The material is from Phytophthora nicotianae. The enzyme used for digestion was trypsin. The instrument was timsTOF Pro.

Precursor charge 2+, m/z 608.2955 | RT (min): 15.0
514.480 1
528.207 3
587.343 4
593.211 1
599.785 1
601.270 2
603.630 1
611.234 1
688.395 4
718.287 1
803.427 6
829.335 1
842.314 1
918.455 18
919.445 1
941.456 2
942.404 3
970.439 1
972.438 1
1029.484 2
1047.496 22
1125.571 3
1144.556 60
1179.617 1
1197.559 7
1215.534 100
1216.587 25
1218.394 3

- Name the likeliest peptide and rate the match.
  APEDDTAEIVR
ID confidence: almost certain
Other candidates: none

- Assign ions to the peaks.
  587.343 [y5], 688.395 [y6], 803.427 [y7], 918.455 [y8], 1047.496 [y9], 1144.556 [y10], 829.335 [b8], 942.404 [b9], 1029.484 [y9-H2O], 611.234 [b6-H2O], 599.785 [p-NH3++]